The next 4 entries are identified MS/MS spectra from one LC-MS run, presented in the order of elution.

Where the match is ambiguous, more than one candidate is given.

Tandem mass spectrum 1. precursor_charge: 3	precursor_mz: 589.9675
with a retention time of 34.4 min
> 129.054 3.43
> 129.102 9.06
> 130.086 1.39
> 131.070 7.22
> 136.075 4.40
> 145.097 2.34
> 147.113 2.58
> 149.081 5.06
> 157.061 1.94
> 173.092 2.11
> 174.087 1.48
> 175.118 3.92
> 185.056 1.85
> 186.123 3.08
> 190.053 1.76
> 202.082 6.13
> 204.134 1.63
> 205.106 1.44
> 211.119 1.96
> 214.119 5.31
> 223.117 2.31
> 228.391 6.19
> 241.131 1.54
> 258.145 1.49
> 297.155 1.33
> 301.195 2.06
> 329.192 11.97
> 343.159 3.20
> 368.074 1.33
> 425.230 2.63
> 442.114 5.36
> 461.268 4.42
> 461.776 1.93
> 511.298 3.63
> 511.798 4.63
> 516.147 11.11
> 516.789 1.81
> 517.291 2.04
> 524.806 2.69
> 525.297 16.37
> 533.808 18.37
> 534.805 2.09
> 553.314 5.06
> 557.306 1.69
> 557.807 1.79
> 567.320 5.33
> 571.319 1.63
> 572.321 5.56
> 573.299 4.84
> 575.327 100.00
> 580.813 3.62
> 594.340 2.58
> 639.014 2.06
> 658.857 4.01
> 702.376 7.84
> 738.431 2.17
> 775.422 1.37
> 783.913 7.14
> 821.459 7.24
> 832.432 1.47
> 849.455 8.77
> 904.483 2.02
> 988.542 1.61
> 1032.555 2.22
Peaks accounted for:
y1-H2O 129.102
y1-NH3 130.086
imm Y 136.075
y1 147.113
a2 174.087
b2-NH3 185.056
y2-H2O 186.123
b2 202.082
y2 204.134
y10(2+) 594.340
y11(2+) 658.857
y12(2+) 702.376
y13(2+) 783.913
Suggested sequence: SNYSELREDIQTKGK
Conf.: very likely
Modified residues: none; Monoisotopic mass: 1766.8799 Da; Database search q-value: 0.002; Protein: LINE-1 retrotransposable element ORF1 protein (L1RE1, Q9UN81)

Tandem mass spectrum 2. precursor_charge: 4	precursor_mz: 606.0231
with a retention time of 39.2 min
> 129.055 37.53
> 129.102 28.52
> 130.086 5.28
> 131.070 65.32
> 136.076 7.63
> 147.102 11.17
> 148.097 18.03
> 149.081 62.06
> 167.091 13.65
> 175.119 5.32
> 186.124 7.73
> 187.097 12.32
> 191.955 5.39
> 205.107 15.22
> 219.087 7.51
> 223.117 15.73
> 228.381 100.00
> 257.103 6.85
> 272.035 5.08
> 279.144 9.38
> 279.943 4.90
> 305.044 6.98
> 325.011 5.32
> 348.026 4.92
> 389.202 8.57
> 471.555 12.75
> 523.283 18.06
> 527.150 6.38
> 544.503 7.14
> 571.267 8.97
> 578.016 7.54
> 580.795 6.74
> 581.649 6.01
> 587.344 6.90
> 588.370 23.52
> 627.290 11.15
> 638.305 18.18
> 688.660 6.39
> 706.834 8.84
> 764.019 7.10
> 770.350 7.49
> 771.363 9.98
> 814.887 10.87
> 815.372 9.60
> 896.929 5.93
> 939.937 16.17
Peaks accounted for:
imm Y 136.076
y1 175.119
y11(3+) 471.555
y8(2+) 523.283
y9(2+) 580.795
y10(2+) 638.305
y17(3+) 688.660
y11(2+) 706.834
y12(2+) 771.363
y13(2+) 814.887
y15(2+) 939.937
Suggested sequence: (ac)-ADEGKSYSEHDDERVNFPQR
Conf.: very likely
Modified residues: acetylation on the N-terminus; Monoisotopic mass: 2420.0629 Da; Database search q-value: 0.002; Protein: Nuclear RNA export factor 1 (NXF1, Q9UBU9)

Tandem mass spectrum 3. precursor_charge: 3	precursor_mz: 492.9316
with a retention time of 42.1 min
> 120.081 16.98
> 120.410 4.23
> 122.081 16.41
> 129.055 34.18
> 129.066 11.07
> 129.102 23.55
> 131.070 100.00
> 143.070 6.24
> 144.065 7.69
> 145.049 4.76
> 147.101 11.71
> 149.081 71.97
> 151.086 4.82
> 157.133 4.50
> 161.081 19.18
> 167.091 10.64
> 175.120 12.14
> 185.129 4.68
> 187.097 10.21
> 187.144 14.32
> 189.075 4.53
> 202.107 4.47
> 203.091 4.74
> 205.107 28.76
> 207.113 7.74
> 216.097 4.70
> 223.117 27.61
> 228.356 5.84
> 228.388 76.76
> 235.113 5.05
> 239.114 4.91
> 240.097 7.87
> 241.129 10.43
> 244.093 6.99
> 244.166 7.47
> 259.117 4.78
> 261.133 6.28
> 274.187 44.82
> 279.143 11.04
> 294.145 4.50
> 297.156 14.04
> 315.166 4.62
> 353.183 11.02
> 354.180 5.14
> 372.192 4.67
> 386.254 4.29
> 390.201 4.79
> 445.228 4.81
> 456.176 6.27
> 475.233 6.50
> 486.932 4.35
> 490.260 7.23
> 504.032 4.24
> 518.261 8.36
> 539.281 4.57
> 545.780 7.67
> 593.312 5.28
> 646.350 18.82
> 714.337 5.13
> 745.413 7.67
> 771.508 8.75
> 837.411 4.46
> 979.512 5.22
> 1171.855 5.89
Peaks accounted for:
imm F 120.081
y1 175.120
b2-H2O 239.114
b2-NH3 240.097
y2 274.187
y5-NH3(2+) 315.166
b3-NH3 353.183
y3-NH3 372.192
precursor-H2O(3+) 486.932
y8(2+) 490.260
y4 518.261
y9-NH3(2+) 545.780
y5 646.350
y6 745.413
y8 979.512
Suggested sequence: QQLQSFVKEDVR
Conf.: near certain
Modified residues: none; Monoisotopic mass: 1475.7732 Da; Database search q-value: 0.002; Protein: Arf-GAP with coiled-coil, ANK repeat and PH domain-containing protein 3 (ACAP3, Q96P50)

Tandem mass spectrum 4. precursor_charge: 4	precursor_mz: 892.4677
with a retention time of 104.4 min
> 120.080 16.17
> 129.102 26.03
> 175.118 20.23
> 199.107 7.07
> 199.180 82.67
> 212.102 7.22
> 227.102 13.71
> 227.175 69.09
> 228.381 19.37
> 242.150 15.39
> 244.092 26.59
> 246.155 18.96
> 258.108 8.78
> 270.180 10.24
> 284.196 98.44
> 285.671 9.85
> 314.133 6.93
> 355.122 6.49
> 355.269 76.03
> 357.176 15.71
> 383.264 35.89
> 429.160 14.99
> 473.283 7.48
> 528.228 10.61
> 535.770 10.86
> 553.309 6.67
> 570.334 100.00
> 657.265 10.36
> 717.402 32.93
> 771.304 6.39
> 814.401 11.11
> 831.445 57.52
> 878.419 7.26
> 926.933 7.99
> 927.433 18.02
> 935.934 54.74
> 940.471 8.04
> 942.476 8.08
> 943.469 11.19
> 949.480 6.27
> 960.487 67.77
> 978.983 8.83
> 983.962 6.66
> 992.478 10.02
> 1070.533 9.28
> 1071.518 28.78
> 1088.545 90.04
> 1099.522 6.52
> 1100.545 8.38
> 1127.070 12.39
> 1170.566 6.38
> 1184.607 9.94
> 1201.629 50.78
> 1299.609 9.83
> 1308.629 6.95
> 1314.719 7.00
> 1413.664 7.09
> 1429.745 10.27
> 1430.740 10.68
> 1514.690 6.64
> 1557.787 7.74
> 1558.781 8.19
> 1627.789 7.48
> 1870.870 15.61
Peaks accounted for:
imm F 120.080
y1 175.118
int. PE-CO 199.107
a2 199.180
int. PN 212.102
int. PE 227.102
b2 227.175
int. LQ 242.150
int. EN 244.092
y2 246.155
int. QE 258.108
int. IGV 270.180
b3 284.196
y5(2+) 285.671
int. PES 314.133
a4 355.269
int. LEN 357.176
b4 383.264
int. PESD 429.160
y4 473.283
int. PESDV 528.228
y9-H2O(2+) 535.770
y5-NH3 553.309
y5 570.334
y6 717.402
y7 831.445
b18-NH3(2+) 940.471
y8-H2O 942.476
y8-NH3 943.469
y8 960.487
y9-H2O 1070.533
y9-NH3 1071.518
y9 1088.545
b21(2+) 1127.070
y10-NH3 1184.607
y10 1201.629
y11 1314.719
y12 1429.745
y12 M+1 1430.740
y13 1557.787
y13 M+1 1558.781
Suggested sequence: LIGVPESDVENGTKLENTLQDIIQENFPNLAR
Conf.: very likely
Modified residues: none; Monoisotopic mass: 3565.8264 Da; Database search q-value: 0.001; Protein: LINE-1 retrotransposable element ORF1 protein (L1RE1, Q9UN81)

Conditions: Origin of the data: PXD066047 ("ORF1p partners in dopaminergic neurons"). Organisms in this study: Homo sapiens and Mus musculus. Recorded for this sample: material: differentiated dopaminergic neurons. Protease used: trypsin. Precursors were fragmented using HCD; instrument: Orbitrap Exploris 480.